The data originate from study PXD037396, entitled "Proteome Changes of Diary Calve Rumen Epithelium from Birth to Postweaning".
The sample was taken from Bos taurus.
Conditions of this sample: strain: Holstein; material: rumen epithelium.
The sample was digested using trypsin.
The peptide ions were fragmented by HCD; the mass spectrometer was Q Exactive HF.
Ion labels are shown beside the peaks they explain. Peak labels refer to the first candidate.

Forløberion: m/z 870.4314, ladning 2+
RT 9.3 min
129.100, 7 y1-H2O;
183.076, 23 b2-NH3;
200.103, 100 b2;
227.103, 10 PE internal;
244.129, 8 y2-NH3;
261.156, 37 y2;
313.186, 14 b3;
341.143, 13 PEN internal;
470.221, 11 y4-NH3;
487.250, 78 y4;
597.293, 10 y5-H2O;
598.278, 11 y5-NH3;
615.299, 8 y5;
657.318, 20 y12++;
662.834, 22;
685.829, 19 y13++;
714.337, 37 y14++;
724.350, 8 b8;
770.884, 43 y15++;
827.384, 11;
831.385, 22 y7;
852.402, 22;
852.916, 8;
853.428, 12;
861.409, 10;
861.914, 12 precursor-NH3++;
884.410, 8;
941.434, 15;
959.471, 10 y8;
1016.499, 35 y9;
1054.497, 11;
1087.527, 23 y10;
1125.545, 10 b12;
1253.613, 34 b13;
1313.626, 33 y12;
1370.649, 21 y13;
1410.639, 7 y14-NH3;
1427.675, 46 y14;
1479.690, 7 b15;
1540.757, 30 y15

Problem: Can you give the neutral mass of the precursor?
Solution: From (m/z − 1.00728) × 2 we get 1738.848 Da.

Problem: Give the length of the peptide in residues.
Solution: Residue count: 17.

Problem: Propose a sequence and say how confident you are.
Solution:
#1 AQLGGPEAGKSEQPENK: 99%